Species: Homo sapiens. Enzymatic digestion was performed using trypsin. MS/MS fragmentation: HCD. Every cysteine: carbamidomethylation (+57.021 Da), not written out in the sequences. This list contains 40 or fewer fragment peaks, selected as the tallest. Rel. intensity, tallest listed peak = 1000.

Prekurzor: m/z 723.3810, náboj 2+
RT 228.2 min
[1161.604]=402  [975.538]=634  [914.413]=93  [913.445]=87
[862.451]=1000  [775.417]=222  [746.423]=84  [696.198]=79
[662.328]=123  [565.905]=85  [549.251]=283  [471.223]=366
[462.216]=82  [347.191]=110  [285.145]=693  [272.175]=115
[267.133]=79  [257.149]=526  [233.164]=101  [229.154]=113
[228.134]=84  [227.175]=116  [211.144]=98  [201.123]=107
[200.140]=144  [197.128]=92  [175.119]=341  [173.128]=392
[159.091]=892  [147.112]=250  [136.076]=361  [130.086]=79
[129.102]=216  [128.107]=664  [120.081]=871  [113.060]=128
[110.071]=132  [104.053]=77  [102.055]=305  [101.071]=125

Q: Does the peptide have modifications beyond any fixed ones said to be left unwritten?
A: Yes. Modification entry: acetylation on the N-terminus.

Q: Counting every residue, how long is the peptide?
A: 12 residues.

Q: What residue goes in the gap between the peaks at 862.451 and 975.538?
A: A residue mass of 113.084, that of leucine or isoleucine (L/I), matches the observed gap of 113.087.

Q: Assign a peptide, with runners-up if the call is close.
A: (+42.01)-LEWLSLLSDAEK
Estimated confidence: very strong, 99%

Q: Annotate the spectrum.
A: 102.055: Imm-E | 128.107: a1 | 129.102: y1-H2O | 130.086: y1-NH3 | 147.112: y1 | 159.091: Imm-W | 173.128: int. LS-CO | 201.123: int. LS | 227.175: int. LL | 257.149: a2 | 267.133: b2-H2O | 285.145: b2 | 347.191: y3 | 462.216: y4 | 471.223: b3 | 549.251: y5 | 662.328: y6 | 775.417: y7 | 862.451: y8 | 975.538: y9 | 1161.604: y10

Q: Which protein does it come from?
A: Extended synaptotagmin-1 (ESYT1, Q9BSJ8), residues 446 to 457.